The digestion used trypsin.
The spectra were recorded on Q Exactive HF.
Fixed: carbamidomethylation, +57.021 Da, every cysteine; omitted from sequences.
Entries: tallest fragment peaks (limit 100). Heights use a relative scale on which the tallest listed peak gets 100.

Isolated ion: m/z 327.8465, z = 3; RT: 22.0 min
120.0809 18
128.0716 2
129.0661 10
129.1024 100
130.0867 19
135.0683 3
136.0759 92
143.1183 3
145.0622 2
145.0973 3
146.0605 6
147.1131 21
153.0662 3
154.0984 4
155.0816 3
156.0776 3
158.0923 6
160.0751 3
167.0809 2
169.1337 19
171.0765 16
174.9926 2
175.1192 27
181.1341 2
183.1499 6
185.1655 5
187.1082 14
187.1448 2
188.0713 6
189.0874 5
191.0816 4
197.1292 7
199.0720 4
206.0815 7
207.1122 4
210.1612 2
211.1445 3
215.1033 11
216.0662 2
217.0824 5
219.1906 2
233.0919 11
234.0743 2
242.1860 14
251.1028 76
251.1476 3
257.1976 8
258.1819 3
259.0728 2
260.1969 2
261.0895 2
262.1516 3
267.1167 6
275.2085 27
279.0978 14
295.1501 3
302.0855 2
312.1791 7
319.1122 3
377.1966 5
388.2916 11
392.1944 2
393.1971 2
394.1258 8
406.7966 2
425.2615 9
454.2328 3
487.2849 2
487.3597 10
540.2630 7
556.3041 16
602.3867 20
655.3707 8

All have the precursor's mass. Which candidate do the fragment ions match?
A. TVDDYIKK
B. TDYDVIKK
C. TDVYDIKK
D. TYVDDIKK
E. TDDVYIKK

The answer is TDYDVIKK, option B. Matched b and y fragment ions: 3 for A, 6 for B, 4 for C, 3 for D and 4 for E.

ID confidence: high, 99%
Assigned peaks:
| m/z | ion |
|---|---|
| 147.1131 | y1 |
| 275.2085 | y2 |
| 388.2916 | y3 |
| 487.3597 | y4 |
| 602.3867 | y5 |
| 217.0824 | b2 |
| 129.1024 | y1-H2O |
| 130.0867 | y1-NH3 |
| 257.1976 | y2-H2O |
| 258.1819 | y2-NH3 |
| 199.0720 | b2-H2O |
| 189.0874 | a2 |
| 394.1258 | internal DYD |
| 136.0759 | Imm-Y |